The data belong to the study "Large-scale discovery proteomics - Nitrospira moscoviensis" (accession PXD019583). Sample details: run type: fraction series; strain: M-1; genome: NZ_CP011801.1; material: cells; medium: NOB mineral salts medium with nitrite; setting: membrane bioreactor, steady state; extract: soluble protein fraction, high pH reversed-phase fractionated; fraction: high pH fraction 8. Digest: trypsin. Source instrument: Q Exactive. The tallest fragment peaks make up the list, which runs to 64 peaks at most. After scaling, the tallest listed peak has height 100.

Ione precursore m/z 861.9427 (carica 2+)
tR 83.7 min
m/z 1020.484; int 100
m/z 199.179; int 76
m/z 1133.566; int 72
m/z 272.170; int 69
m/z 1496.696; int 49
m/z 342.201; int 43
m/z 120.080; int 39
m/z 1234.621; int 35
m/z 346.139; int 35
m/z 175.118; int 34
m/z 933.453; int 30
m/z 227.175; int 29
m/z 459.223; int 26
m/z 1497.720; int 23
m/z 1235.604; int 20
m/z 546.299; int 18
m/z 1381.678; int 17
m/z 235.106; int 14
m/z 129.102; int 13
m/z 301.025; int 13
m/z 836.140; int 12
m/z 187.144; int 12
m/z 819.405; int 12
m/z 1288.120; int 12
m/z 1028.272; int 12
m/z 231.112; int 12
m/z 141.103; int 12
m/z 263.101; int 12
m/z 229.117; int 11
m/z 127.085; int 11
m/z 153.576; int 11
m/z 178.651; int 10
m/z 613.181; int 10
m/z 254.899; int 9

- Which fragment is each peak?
  175.118: y1
546.299: y5
819.405: y7
933.453: y8
1020.484: y9
1133.566: y10
1234.621: y11
1381.678: y12
1496.696: y13
227.175: b2
342.201: b3
199.179: a2
229.117: internal ID
235.106: internal DF-CO
263.101: internal DF
120.080: Imm-F

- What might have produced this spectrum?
  IIDFTLSNC(cam)LNSGLR 99%

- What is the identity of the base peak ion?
  m/z 1020.484 corresponds to y9, i.e. the last 9 residues (SNCLNSGLR), charge 1+.

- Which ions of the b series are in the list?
  b2 and b3.

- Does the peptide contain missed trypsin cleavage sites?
  None were missed.